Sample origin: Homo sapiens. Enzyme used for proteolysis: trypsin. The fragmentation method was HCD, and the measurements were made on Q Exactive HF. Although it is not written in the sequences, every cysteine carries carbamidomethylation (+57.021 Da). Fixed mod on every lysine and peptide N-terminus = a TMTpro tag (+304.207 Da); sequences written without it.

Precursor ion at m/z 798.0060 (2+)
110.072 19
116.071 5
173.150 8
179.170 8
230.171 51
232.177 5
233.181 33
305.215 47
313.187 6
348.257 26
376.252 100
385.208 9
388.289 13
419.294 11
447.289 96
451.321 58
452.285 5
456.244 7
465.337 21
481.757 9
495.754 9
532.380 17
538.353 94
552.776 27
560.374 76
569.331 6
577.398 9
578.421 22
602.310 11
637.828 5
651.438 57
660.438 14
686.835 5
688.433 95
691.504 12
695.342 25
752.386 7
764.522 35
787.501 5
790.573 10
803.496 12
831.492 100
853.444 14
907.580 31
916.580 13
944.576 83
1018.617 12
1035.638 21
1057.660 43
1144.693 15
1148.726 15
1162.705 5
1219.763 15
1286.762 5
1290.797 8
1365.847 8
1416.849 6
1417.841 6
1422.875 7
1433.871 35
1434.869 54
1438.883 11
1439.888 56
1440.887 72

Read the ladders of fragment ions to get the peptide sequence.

Precursor (2+) at m/z 798.0060: neutral mass 1593.997 Da.

From a start of water plus a proton (19.018), the y ions read from the C-terminal end:
y1 451.321: +432.303 = K(+304.21)
y2 538.353: +87.032 = S
y3 651.438: +113.085 = L/I
y4 764.522: +113.084 = L/I
y5 907.580: +143.058 = E(+14.02)
y6 1035.638: +128.058 = Q
y7 1148.726: +113.088 = L/I
y8 1219.763: +71.037 = A
Last y -> MH+ (whole peptide): 375.24 = A with the terminal +304.21

b ladder from the N-terminus, baseline proton = 1.007:
b1 376.252: +375.245 = A with the terminal +304.21
b2 447.289: +71.037 = A
b3 560.374: +113.085 = L/I
b4 688.433: +128.059 = Q
b5 831.492: +143.059 = E(+14.02)
b6 944.576: +113.084 = L/I
b7 1057.660: +113.084 = L/I
b8 1144.693: +87.033 = S
From: last b ion; to: whole peptide (MH+ - H2O); difference: 432.30 = K(+304.21)

The match is AALQE[Methyl]LLSK (calculated mass 1593.995 Da). Note that the steps do not separate L from I.

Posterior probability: 90%
Peak identities:
* 451.321 = y1
* 538.353 = y2
* 651.438 = y3
* 764.522 = y4
* 907.580 = y5
* 1035.638 = y6
* 1148.726 = y7
* 1219.763 = y8
* 376.252 = b1
* 447.289 = b2
* 560.374 = b3
* 688.433 = b4
* 831.492 = b5
* 944.576 = b6
* 1057.660 = b7
* 1144.693 = b8
* 1018.617 = y6-NH3
* 348.257 = a1
* 419.294 = a2
* 532.380 = a3
* 660.438 = a4
* 803.496 = a5
* 916.580 = a6
* 313.187 = int ALQ
* 385.208 = int LQE[Methyl]
* 456.244 = int ALQE[Methyl]
* 305.215 = whole tag